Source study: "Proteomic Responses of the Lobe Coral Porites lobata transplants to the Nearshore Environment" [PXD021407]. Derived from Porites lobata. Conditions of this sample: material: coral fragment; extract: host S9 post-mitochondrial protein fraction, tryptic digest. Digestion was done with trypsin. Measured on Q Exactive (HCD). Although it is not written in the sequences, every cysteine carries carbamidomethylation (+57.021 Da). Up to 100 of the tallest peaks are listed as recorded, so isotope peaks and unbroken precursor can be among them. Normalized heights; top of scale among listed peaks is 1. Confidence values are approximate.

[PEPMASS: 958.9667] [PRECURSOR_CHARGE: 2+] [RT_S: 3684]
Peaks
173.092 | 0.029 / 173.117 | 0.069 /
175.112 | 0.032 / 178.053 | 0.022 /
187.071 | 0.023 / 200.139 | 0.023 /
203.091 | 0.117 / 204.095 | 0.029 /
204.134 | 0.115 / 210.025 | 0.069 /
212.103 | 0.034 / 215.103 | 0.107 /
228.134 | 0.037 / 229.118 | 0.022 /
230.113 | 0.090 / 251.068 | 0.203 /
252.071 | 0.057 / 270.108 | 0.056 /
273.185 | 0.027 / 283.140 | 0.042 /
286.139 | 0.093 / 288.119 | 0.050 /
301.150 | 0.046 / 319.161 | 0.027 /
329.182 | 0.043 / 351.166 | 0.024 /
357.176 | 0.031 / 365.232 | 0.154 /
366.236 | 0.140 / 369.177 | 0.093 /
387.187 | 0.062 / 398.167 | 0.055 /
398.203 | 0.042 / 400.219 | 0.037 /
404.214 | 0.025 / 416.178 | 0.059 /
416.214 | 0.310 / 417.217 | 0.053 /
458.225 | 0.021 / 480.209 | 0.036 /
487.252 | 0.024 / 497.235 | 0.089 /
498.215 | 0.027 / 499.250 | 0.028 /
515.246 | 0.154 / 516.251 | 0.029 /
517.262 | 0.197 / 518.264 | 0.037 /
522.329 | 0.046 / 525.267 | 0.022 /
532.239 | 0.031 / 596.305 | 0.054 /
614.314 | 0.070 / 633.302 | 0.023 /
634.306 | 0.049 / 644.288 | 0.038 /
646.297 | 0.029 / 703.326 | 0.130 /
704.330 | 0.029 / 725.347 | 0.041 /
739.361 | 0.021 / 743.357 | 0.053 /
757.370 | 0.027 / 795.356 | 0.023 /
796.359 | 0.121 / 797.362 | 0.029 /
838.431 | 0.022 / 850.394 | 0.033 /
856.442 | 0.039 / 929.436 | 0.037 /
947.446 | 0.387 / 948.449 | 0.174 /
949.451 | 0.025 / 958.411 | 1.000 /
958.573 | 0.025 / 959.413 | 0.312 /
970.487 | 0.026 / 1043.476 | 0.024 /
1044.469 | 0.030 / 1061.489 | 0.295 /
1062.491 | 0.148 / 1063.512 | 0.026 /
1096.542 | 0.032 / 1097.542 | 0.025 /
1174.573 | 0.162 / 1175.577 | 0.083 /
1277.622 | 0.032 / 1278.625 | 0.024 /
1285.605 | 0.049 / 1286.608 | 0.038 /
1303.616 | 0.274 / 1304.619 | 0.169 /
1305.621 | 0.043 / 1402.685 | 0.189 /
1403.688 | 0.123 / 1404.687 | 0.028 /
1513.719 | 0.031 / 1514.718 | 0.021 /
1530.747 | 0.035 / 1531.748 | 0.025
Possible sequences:
1. VDATQVEINPFGETPDGK - 99%
Modifications: none | Theoretical neutral mass: 1915.9163 Da | Precursor mass error: +1.3 ppm | Cleavages seen: 14 of 17 | Protein: Succinate--CoA ligase [GDP-forming] subunit beta, mitochondrial (PLOB_00048420, A0ABN8PV61) | Protein positions: 239-256 | Organism: Porites lobata | Order not shown by the fragments: V1-D2, G12-E13, G17-K18
Peak annotations: 173.092 = int. AT; 187.071 = int. DA; 200.139 = int. QV-CO; 204.134 = y2; 212.103 = int. NP; 215.103 = b2; 228.134 = int. QV; 229.118 = int. VE; 230.113 = int. TQ; 270.108 = int. PDG; 286.139 = b3; 288.119 = int. DAT; 301.150 = y3-H2O; 319.161 = y3; 329.182 = int. TQV; 357.176 = int. QVE; 369.177 = b4-H2O; 387.187 = b4; 398.203 = y4-H2O; 400.219 = int. ATQV; 416.178 = int. DATQ; 416.214 = y4; 417.217 = y4 isotope; 458.225 = int. TQVE; 487.252 = a5; 497.235 = b5-H2O; 498.215 = b5-NH3; 499.250 = y5-H2O; 515.246 = b5; 516.251 = b5 isotope; 517.262 = y5; 518.264 = y5 isotope; 532.239 = int. PFGET; 596.305 = b6-H2O; 614.314 = b6; 703.326 = y7; 704.330 = y7 isotope; 725.347 = b7-H2O; 743.357 = b7; 838.431 = b8-H2O; 850.394 = y8; 856.442 = b8; 929.436 = y9-H2O; 947.446 = y9; 948.449 = y9 isotope; 949.451 = y9 2nd isotope; 970.487 = b9; 1043.476 = y10-H2O; 1044.469 = y10-NH3; 1061.489 = y10; 1062.491 = y10 isotope; 1174.573 = y11; 1175.577 = y11 isotope; 1285.605 = y12-H2O; 1286.608 = y12-H2O isotope; 1303.616 = y12; 1304.619 = y12 isotope; 1305.621 = y12 2nd isotope; 1402.685 = y13; 1403.688 = y13 isotope; 1404.687 = y13 2nd isotope; 1513.719 = y14-NH3; 1514.718 = y14-NH3 isotope; 1530.747 = y14; 1531.748 = y14 isotope